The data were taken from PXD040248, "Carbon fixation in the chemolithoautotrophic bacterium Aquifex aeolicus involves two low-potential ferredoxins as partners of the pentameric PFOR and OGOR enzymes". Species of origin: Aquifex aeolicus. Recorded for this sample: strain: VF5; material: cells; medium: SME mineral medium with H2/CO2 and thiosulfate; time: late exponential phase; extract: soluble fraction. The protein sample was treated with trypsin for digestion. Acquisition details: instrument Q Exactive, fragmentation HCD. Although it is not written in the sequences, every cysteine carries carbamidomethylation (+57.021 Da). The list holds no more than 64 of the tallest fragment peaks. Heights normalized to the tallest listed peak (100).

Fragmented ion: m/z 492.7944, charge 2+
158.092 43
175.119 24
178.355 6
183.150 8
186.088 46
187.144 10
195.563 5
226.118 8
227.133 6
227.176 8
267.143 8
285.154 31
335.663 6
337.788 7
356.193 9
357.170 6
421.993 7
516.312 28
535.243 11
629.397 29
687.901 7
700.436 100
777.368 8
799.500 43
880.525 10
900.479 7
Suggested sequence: NAVAIILDR (confident, 99%)
PTMs: none
Elemental formula: C43H77N13O13
Share of listed intensity explained: 77%
Species: Aquifex aeolicus
Order not shown by the fragments: N1-A2, I6-D8
Annotation: 175.119 is y1, 516.312 is y4, 629.397 is y5, 700.436 is y6, 799.500 is y7, 186.088 is b2, 285.154 is b3, 356.193 is b4, 267.143 is b3-H2O, 158.092 is a2, 227.176 is internal II